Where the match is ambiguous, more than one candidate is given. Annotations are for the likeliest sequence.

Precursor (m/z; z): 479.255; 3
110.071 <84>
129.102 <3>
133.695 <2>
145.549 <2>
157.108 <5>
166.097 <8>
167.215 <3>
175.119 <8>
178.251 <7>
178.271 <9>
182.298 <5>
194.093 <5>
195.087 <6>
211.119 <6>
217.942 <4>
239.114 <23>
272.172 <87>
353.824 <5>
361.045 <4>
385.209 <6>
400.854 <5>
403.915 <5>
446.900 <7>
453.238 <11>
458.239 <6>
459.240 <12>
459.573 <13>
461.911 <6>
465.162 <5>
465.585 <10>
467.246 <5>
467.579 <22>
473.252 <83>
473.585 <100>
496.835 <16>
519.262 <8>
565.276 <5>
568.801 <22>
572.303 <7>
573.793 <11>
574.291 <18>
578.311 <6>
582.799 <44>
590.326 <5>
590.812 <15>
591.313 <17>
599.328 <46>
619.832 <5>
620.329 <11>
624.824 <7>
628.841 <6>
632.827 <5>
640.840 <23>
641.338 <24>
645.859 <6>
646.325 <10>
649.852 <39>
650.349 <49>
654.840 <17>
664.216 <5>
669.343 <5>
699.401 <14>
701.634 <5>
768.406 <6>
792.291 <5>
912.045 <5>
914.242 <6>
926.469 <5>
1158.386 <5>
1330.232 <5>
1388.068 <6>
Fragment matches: 110.071 -> immonium H, 157.108 -> y1-18, 175.119 -> y1, 211.119 -> a2, 239.114 -> b2, 272.172 -> y2, 458.239 -> y4, 473.252 -> precursor-18^3, 473.585 -> precursor-17^3, 573.793 -> b11-18^2, 582.799 -> b11^2, 590.326 -> y11-18^2, 590.812 -> y11-17^2, 591.313 -> y11-17^2 iso1, 599.328 -> y11^2, 641.338 -> y12-17^2, 649.852 -> y12^2, 650.349 -> y12^2 iso1, 768.406 -> y7
Sequence: HTSVSRPGRGEPR [high, 99%]
Modifications: none | Formula: C58H98N24O19 | Monoisotopic mass: 1434.7440 Da | Share of listed intensity explained: 62% | From protein: HLA class I histocompatibility antigen, alpha chain E (HLA-E, P13747) | Species: Homo sapiens | Neutral mass: 1434.743 Da | Stretches of unproven order: S3-R6, P7-R9, G10-E11

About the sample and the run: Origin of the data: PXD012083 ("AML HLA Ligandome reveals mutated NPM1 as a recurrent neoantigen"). Species: Homo sapiens. Experimental condition: clinical group: acute myeloid leukemia; extract: HLA-bound peptides (immunoprecipitation). A protease was not used on the sample before the peptides were measured. Fragmentation: HCD.